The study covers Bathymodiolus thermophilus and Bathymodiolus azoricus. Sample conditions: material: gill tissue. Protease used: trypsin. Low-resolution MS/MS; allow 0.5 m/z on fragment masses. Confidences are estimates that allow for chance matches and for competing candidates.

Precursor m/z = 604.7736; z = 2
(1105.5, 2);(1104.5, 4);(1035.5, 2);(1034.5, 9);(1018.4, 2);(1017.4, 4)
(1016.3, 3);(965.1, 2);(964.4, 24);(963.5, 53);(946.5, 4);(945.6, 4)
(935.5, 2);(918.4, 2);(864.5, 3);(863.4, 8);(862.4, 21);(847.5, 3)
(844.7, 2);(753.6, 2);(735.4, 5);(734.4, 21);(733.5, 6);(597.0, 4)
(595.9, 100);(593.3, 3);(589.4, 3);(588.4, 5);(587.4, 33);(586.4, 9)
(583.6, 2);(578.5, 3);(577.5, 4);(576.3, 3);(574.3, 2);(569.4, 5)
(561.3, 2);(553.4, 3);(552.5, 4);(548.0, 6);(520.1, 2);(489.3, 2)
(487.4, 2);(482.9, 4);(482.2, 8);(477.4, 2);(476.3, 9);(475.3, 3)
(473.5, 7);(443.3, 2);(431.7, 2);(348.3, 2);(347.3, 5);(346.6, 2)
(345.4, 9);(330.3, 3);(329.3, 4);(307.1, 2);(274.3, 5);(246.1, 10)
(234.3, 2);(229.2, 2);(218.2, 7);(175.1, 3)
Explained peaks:
mz,ion
175.1,y(1)
274.3,y(2)
345.4,y(3)
476.3,y(4)
734.4,y(6)
862.4,y(7)
963.5,y(8)
482.2,y(8)^2
548.0,y(9)^2
246.1,b(2)
347.3,b(3)
475.3,b(4)
733.5,b(6)
935.5,b(8)
1034.5,b(9)
945.6,y(8)-H2O
229.2,b(2)-NH3
329.3,b(3)-H2O
586.4,b(5)-H2O
847.5,b(7)-NH3
918.4,b(8)-NH3
1017.4,b(9)-NH3
218.2,a(2)
576.3,a(5)
587.4,y(5)-H2O or b(5)-NH3
595.9,p-H2O^2
477.4,y(4) 13C
735.4,y(6) 13C
863.4,y(7) 13C
964.4,y(8) 13C
1018.4,b(9)-NH3 13C
1035.5,b(9) 13C
Candidate: NMTQEEMAVR (0.99)
Theoretical neutral mass: 1207.5325 Da; Order not shown by the fragments: none